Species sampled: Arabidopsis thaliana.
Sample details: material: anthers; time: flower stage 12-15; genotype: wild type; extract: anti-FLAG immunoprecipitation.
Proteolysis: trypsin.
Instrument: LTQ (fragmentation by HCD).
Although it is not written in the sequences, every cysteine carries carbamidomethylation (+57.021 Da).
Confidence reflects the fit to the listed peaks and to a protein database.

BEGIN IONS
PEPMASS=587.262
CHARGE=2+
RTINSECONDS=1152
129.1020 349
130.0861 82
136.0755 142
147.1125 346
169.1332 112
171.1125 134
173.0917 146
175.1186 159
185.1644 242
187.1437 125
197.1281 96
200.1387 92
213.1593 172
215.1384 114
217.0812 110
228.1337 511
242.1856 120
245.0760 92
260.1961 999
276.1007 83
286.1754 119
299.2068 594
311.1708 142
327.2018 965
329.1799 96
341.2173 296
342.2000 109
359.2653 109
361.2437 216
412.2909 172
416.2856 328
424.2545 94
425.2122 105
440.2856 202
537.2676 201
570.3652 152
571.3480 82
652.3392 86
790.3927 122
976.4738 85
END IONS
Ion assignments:
- y1, 175.1186
- y3, 425.2122
- y5, 652.3392
- b2, 245.0760
- a2, 217.0812
- imm. Y, 136.0755
Proposed peptide: DENYNISYR
Confidence in the match: 0.90
Alternative assignments: nothing close
Elemental formula: C50H72N14O19